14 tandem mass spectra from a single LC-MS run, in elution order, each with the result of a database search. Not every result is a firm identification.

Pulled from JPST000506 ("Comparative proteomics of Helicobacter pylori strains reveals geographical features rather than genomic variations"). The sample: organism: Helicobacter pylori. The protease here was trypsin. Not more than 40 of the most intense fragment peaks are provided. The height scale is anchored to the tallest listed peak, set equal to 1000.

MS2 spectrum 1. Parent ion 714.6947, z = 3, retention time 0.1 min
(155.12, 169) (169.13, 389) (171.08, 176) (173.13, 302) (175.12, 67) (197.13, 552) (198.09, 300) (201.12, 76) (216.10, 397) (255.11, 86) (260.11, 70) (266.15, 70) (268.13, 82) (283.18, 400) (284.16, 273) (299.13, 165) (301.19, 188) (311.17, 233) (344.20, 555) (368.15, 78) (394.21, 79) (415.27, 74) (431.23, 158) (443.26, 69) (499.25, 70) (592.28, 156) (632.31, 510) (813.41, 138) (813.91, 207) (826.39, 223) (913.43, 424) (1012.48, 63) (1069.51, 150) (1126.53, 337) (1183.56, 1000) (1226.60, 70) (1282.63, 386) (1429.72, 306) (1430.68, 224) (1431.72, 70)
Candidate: AGSITSPVFVGGGVSH[+57.0215]GATNNR
P(correct): 75%
Also possible: none in contention
Fragment annotation: {"PV-CO internal": 169.13, "SI-CO internal": 173.13, "y1": 175.12, "PV internal": 197.13, "b3-H2O": 198.09, "SI internal": 201.12, "b3": 216.10, "SPV-H2O internal": 266.15, "SPV internal": 284.16, "b4-H2O": 311.17, "PVF internal": 344.20, "SPVF internal": 431.23, "PVFV internal": 443.26, "b6-H2O": 499.25, "y12++": 592.28, "y6": 632.31, "y16++": 813.41, "y16++ isotope": 813.91, "y7": 826.39, "y8": 913.43, "y9": 1012.48, "y10": 1069.51, "y11": 1126.53, "y12": 1183.56, "y13": 1282.63}

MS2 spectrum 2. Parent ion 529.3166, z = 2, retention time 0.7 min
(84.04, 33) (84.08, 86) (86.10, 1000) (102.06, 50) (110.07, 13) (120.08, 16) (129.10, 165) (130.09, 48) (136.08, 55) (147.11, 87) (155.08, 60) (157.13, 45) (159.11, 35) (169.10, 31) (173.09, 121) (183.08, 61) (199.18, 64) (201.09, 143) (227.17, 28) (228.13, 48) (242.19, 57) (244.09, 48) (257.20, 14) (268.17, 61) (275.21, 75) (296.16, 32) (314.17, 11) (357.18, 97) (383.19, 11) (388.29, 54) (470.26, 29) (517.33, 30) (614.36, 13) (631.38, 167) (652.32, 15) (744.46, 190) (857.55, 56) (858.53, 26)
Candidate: EAIINELKK
P(correct): 99%
Also possible: none in contention
Fragment annotation: {"imm. E-H2O": 84.04, "imm. K-NH3": 84.08, "imm. L/I": 86.10, "a1": 102.06, "y1-H2O": 129.10, "y1-NH3": 130.09, "y1": 147.11, "a2": 173.09, "b2-H2O": 183.08, "II-CO internal": 199.18, "b2": 201.09, "II internal": 227.17, "IN internal": 228.13, "LK internal": 242.19, "NE internal": 244.09, "y2-H2O": 257.20, "y2": 275.21, "b3-H2O": 296.16, "b3": 314.17, "INE internal": 357.18, "y3": 388.29, "IINE internal": 470.26, "y4": 517.33, "y5": 631.38, "b6-H2O": 652.32, "y6": 744.46, "y7": 857.55}

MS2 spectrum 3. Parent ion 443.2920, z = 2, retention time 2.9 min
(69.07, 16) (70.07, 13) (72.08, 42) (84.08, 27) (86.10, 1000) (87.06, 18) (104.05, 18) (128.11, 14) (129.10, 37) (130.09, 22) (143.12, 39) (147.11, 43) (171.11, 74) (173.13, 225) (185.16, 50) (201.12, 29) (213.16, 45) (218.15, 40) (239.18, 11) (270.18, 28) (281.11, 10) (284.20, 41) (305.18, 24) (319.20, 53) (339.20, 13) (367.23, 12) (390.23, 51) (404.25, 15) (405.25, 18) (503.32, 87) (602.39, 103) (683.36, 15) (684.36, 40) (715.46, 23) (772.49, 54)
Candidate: LGIVLATAK
P(correct): 99%
Also possible: none in contention
Fragment annotation: {"imm. V": 72.08, "imm. K-NH3": 84.08, "imm. L/I": 86.10, "y1-H2O": 129.10, "y1-NH3": 130.09, "a2": 143.12, "y1": 147.11, "b2": 171.11, "IV-CO internal": 185.16, "y2-NH3": 201.12, "IV internal": 213.16, "y2": 218.15, "GIV internal": 270.18, "b3": 284.20, "y3": 319.20, "y4": 390.23, "y5": 503.32, "y6": 602.39, "y8": 772.49}

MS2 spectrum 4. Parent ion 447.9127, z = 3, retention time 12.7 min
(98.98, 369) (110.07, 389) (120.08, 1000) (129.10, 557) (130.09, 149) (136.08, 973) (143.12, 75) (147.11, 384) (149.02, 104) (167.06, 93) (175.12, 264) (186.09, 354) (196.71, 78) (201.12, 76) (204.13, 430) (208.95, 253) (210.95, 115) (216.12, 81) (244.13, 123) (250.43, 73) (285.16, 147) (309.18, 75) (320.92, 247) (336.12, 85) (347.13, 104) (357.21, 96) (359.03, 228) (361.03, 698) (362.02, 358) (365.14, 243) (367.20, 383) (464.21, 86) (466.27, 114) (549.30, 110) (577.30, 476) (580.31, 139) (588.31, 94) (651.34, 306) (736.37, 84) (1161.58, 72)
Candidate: KDGYLIANVYGK picked at isotope +1
P(correct): 99%
Also possible: none in contention
Fragment annotation: {"y1-H2O": 129.10, "y1-NH3": 130.09, "imm. Y": 136.08, "y1": 147.11, "y2": 204.13, "b2": 244.13, "ANV internal": 285.16, "DGY internal": 336.12, "y3": 367.20, "b4": 464.21, "y4": 466.27, "y10++": 549.30, "b5": 577.30, "y5": 580.31, "y6": 651.34}

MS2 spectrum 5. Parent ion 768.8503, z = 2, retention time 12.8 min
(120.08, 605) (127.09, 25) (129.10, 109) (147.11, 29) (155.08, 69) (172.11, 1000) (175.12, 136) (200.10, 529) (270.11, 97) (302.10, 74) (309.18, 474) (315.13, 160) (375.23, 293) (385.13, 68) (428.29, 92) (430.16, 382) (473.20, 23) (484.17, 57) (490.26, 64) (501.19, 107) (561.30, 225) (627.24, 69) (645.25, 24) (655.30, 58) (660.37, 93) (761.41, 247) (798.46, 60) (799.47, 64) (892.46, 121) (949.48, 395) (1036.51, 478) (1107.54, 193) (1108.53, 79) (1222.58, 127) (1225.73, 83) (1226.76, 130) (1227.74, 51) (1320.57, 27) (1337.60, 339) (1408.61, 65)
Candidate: [+57.0215]-AADDASGMTVADSLR
P(correct): 70%
Also possible: none in contention
Fragment annotation: {"a2": 172.11, "y1": 175.12, "b2": 200.10, "ADD internal": 302.10, "b3": 315.13, "y3": 375.23, "b4": 430.16, "a5": 473.20, "y4": 490.26, "b5": 501.19, "y5": 561.30, "b7-H2O": 627.24, "b7": 645.25, "y6": 660.37, "y7": 761.41, "y8": 892.46, "y9": 949.48, "y10": 1036.51, "y11": 1107.54, "y12": 1222.58, "y13-NH3": 1320.57, "y13": 1337.60}

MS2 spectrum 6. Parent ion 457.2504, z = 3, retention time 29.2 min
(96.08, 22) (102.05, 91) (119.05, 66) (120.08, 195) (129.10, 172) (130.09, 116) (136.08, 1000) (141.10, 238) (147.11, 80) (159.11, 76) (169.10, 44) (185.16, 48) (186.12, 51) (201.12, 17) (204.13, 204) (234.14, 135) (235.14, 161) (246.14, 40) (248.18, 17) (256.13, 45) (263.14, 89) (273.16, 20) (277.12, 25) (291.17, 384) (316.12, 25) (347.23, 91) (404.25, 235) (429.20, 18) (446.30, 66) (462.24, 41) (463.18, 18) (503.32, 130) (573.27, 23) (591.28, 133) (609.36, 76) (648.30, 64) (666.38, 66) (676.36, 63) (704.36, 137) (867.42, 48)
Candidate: not identified

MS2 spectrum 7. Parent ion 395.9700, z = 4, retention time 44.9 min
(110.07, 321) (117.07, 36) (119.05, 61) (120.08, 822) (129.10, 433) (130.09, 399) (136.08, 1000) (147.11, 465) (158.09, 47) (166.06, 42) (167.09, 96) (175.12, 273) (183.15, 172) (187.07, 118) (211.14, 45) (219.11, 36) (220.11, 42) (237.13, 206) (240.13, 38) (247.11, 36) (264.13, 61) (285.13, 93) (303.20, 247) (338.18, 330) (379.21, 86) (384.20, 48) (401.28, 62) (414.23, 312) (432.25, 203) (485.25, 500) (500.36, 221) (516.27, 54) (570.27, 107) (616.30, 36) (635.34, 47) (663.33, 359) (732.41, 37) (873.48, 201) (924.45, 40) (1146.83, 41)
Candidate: [+57.0215]-ALHHFPLYIEGVK
P(correct): 70%
Also possible: none in contention
Fragment annotation: {"imm. H": 110.07, "imm. F": 120.08, "y1-H2O": 129.10, "y1-NH3": 130.09, "imm. Y": 136.08, "y1": 147.11, "PL-CO internal": 183.15, "EG internal": 187.07, "PL internal": 211.14, "HF internal": 285.13, "y3": 303.20, "b3": 379.21, "y4-H2O": 414.23, "y4": 432.25, "b4": 516.27, "a5": 635.34, "b5": 663.33, "b7": 873.48}

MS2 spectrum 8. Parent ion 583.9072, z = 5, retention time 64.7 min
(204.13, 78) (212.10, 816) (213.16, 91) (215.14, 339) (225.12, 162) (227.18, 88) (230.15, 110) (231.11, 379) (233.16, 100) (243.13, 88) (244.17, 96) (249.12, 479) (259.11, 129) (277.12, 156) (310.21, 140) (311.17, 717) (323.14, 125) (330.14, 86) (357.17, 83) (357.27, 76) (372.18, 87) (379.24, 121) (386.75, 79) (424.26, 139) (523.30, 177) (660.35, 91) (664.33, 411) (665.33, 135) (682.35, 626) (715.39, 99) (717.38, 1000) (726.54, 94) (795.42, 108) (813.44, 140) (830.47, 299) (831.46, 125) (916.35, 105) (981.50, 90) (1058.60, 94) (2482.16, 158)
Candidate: ELEPNVILGAN[+0.9840]GIDRHENIIGHGYRK
P(correct): 80%
Also possible: ELEPNVILGANGIDRHEN[+0.9840]IIGHGYRK (prob. 10%)
Fragment annotation (best match): {"PN internal": 212.10, "VI internal": 213.16, "a2": 215.14, "b2-H2O": 225.12, "IL internal": 227.18, "b2": 243.13, "PNV internal": 311.17, "ENI internal": 357.17, "b3": 372.18, "PNVI internal": 424.26, "y4": 523.30, "y5": 660.35, "b6-H2O": 664.33, "b6-NH3": 665.33, "b6": 682.35, "y6": 717.38, "b7": 795.42, "y7-NH3": 813.44, "y7": 830.47}

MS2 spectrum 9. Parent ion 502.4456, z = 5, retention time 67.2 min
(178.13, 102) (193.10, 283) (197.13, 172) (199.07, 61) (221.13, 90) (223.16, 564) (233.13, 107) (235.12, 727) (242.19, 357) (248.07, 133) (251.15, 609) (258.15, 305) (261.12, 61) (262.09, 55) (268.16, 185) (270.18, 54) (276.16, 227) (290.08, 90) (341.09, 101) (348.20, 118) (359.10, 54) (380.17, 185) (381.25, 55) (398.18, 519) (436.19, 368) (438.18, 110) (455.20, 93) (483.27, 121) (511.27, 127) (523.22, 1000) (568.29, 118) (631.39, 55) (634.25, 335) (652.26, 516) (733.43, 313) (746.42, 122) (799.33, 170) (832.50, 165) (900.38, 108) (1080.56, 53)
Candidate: YPHIPVALHLDH[+57.0215]GTTFESC[+57.0215]EK
P(correct): 15%
Also possible: YPHIPVALH[+57.0215]LDHGTTFESC[+57.0215]EK (prob. 15%)
These differ only in where the modification sits.
Fragment annotation (best match): {"PV internal": 197.13, "HI-CO internal": 223.16, "a2": 233.13, "PH internal": 235.12, "SC[+57.0215] internal": 248.07, "HI internal": 251.15, "y2-H2O": 258.15, "b2": 261.12, "C[+57.0215]E-CO internal": 262.09, "PVA internal": 268.16, "y2": 276.16, "C[+57.0215]E internal": 290.08, "PHI internal": 348.20, "b3-H2O": 380.17, "IPVA internal": 381.25, "b3": 398.18, "y3": 436.19, "a4": 483.27, "b4": 511.27, "y4": 523.22, "y5-H2O": 634.25, "y5": 652.26, "y6": 799.33, "y7": 900.38}

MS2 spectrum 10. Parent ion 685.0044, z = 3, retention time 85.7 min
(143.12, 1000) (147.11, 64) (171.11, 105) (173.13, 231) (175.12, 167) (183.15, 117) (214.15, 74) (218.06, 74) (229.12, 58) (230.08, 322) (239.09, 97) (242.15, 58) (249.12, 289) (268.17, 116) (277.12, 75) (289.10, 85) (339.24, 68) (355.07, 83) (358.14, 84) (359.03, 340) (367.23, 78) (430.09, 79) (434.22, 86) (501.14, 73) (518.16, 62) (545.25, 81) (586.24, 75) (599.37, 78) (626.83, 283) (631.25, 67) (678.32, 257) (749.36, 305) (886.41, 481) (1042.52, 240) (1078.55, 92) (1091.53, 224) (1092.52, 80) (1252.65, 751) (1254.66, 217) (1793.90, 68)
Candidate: GLN[+0.9840]GGC[+57.0215]QIPIGVHASLMGDR
P(correct): 85%
Also possible: none in contention
Fragment annotation: {"a2": 143.12, "b2": 171.11, "y1": 175.12, "QI-CO internal": 214.15, "GC[+57.0215] internal": 218.06, "LN[+0.9840] internal": 229.12, "N[+0.9840]GG internal": 230.08, "QI internal": 242.15, "PIG internal": 268.17, "C[+57.0215]Q internal": 289.10, "PIGV internal": 367.23, "y12++": 626.83, "y6": 678.32, "y7": 749.36, "y8": 886.41, "y12": 1252.65}

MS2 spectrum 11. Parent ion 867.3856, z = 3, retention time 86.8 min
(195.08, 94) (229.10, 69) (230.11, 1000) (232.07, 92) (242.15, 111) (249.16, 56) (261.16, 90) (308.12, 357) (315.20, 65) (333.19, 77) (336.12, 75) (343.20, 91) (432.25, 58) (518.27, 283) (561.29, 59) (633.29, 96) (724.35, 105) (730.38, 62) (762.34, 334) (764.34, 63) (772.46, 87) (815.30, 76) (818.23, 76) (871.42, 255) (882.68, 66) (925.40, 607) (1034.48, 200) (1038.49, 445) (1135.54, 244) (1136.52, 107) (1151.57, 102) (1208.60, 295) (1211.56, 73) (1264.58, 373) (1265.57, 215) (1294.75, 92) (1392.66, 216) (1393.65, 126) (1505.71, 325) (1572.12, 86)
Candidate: AC[+57.0215]NDGVSEGC[+57.0215]TQLGIIYEN[+0.9840]GQGTR
P(correct): 90%
Also possible: none in contention
Fragment annotation: {"b2": 232.07, "y3": 333.19, "TQL internal": 343.20, "y5": 518.27, "y6": 633.29, "y7": 762.34, "b8-H2O": 815.30, "y8": 925.40, "y9": 1038.49, "y10": 1151.57, "y11": 1208.60}

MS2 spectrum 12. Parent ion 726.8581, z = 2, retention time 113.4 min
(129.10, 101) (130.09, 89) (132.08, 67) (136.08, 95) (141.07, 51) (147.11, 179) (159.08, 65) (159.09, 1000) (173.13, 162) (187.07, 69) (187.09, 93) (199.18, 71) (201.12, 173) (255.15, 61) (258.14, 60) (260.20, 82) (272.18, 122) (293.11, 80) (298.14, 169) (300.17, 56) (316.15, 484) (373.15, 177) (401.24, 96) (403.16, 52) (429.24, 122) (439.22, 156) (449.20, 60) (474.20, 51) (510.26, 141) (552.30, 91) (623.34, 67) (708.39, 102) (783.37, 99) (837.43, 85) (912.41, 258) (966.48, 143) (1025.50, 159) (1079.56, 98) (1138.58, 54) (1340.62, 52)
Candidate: GEWLEEGVYEIK picked at isotope +1
P(correct): 99%
Also possible: none in contention
Fragment annotation: {"y1-H2O": 129.10, "y1-NH3": 130.09, "imm. Y": 136.08, "y1": 147.11, "a2": 159.08, "imm. W": 159.09, "b2": 187.07, "y2": 260.20, "WL-CO internal": 272.18, "YE internal": 293.11, "WL internal": 300.17, "b3": 373.15, "EGVY internal": 449.20, "y4": 552.30, "y6": 708.39, "y7": 837.43, "y8": 966.48, "y9": 1079.56}

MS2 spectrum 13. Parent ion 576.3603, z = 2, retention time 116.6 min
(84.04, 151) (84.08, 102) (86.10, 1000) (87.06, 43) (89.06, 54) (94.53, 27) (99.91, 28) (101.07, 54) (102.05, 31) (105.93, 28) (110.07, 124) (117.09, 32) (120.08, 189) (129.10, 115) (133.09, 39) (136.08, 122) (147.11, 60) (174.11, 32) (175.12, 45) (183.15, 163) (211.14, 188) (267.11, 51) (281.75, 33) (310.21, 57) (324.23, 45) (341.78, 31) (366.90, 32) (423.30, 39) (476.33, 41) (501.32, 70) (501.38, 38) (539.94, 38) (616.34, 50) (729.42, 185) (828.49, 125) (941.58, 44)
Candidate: LPIVLN[+0.9840]LVNR
P(correct): 95%
Also possible: none in contention
Fragment annotation: {"imm. L/I": 86.10, "imm. N": 87.06, "y1": 175.12, "a2": 183.15, "b2": 211.14, "PIV internal": 310.21, "b3": 324.23, "b4": 423.30, "y4": 501.32, "y5": 616.34, "y6": 729.42, "y7": 828.49, "y8": 941.58}

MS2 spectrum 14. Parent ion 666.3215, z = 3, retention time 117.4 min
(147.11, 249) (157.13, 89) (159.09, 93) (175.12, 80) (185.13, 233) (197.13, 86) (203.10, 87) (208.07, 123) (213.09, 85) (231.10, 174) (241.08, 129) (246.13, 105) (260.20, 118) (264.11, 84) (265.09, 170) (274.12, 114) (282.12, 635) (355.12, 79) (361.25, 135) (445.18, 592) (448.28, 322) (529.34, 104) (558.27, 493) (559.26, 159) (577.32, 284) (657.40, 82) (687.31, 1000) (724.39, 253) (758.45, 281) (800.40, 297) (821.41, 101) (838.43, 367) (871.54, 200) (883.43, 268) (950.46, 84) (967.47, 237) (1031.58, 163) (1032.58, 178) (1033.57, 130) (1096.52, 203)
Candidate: [+57.0215]-SHYIELTEENFESTIK
P(correct): 70%
Also possible: none in contention
Fragment annotation: {"y1": 147.11, "TE-CO internal": 203.10, "TE-H2O internal": 213.09, "TE internal": 231.10, "y2": 260.20, "b2-H2O": 264.11, "b2": 282.12, "y3": 361.25, "b3": 445.18, "y4": 448.28, "b4": 558.27, "y5": 577.32, "b5": 687.31, "y6": 724.39, "b6": 800.40, "y7-NH3": 821.41, "y7": 838.43, "b7-H2O": 883.43, "y8": 967.47, "y9": 1096.52}